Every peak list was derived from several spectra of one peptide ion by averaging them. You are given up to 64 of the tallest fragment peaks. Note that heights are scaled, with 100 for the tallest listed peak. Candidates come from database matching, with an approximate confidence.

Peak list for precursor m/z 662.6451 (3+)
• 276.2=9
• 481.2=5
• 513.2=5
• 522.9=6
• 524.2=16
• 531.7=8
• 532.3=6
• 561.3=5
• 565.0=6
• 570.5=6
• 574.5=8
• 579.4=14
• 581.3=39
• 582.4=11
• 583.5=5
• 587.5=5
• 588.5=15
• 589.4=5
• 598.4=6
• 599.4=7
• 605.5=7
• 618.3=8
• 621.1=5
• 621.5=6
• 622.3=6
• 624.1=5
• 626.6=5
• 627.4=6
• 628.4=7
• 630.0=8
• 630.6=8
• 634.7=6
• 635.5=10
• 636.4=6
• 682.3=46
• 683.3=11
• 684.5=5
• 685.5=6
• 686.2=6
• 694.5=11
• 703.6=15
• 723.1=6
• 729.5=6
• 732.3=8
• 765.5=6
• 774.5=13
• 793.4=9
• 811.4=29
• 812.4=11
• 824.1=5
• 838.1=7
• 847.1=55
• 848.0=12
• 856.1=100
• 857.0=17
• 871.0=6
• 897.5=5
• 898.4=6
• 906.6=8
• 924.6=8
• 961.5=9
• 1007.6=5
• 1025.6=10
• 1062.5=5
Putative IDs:
1. FQYGQHTVTLETGMM[Oxidation]AR, probability 0.55
2. FQYGQHTVTLETGM[Oxidation]MAR, probability 0.45
From protein: Polyribonucleotide nucleotidyltransferase (pnp, P05055) | Location: 9-25
Peaks accounted for (top candidate): b2 = 276.2 | b8^2+ = 481.2 | y9^2+ = 513.2 | y4 = 524.2 | b9^2+ = 531.7 | b10-18^2+ = 579.4 | y5 = 581.3 | y5 iso1 = 582.4 | b10^2+ = 588.5 | y6 = 682.3 | y6 iso1 = 683.3 | b12-18^2+ = 694.5 | b12^2+ = 703.6 | b13^2+ = 732.3 | y14^2+ = 774.5 | y7-18 = 793.4 | y7 = 811.4 | y7 iso1 = 812.4 | y15-18^2+ = 847.1 | y15^2+ = 856.1 | b15^2+ = 871.0 | b16^2+ = 906.6 | y8 = 924.6 | b8 = 961.5 | y9 = 1025.6 | b9 = 1062.5

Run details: Sample species: Escherichia coli. Which fragmentation method? CID. The fragment scans are low resolution (about ±0.5 m/z).